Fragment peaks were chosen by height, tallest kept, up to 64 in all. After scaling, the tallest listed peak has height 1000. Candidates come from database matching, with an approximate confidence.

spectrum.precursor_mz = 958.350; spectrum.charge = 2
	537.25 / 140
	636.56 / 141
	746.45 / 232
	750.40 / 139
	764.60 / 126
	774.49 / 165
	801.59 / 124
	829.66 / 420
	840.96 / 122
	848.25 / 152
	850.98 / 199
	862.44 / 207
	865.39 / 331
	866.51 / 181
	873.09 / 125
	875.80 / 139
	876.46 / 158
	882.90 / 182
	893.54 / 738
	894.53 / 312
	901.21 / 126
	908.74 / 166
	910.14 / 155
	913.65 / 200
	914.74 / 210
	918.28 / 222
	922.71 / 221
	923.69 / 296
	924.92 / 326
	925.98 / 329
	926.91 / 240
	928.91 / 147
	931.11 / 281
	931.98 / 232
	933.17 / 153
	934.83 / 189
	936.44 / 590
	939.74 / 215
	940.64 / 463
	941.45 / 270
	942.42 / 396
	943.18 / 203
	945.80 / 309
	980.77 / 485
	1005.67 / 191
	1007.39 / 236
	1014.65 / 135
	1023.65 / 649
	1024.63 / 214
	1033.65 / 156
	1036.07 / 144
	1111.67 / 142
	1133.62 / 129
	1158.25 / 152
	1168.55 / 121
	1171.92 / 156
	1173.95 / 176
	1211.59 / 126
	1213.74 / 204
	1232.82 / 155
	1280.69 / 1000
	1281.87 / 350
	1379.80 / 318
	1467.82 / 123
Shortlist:
#1 DYEEVGAESADDADDGEE (confidence 99%)
PTMs: none
Theoretical neutral mass: 1914.6763 Da
Matched intensity: 40%
Cleavages seen: 8 of 17
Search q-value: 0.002
Protein: Tubulin alpha chain (SELMODRAFT_178975, D8SE24)
Protein positions: 431-448
Stretches of unproven order: D1-E4, G6-A7, D12-D14, D15-E18
What each peak is:
1280.69 → y13
893.54 → b8
1023.65 → y10
936.44 → y9
980.77 → b9
1281.87 → y13 13C
865.39 → y8
1379.80 → y14
894.53 → b8 13C
746.45 → b7-H2O
1024.63 → y10 13C
866.51 → y8 13C
1033.65 → b10-H2O
636.56 → b5
537.25 → b4
750.40 → y7
764.60 → b7
1467.82 → b14

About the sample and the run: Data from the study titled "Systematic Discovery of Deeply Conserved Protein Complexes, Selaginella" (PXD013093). Sample: Selaginella moellendorffii. Native extract in Tris/NaCl/NP40 buffer; SEC or triple-column ion exchange (PolyWax, PolyWax, PolyCAT) HPLC fractionation; SP3 or ultrafiltration buffer exchange, reduction/alkylation, trypsin digest, C18 desalting; 75 min data-dependent LC-MS/MS on Orbitrap Fusion/Lumos. Experimental condition: run type: fraction series; material: green tissue; extract: native protein extract, size exclusion chromatography; fraction: SEC fraction 06. The enzyme used for digestion was trypsin. Spectra were acquired on Orbitrap Fusion Lumos. MS2 resolution: low (0.5 m/z tolerance).